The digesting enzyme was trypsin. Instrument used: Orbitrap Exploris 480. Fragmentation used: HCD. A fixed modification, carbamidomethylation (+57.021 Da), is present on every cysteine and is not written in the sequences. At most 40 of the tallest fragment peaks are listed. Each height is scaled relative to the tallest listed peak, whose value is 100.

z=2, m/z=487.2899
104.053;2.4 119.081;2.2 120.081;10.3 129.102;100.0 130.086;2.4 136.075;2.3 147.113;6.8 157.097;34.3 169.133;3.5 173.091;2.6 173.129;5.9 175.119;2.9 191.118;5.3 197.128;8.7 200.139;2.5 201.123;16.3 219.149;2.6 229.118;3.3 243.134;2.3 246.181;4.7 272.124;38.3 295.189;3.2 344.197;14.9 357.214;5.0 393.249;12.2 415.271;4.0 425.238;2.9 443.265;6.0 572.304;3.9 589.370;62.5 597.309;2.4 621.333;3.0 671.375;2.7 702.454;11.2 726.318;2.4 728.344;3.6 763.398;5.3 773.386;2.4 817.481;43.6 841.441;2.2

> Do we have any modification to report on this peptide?
Nope.

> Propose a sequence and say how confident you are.
1) GVDIPVFVK: 0.99

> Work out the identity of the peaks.
y1 (147.113), y2 (246.181), y3 (393.249), y5 (589.370), y5++ (295.189), y6 (702.454), y7 (817.481), b2 (157.097), b3 (272.124), y1-NH3 (130.086), a2 (129.102), internal PV-CO (169.133), internal PV (197.128), internal DI-CO (201.123), internal DI (229.118), internal PVF (344.197), internal VDIP (425.238), internal PVFV (443.265), imm F (120.081)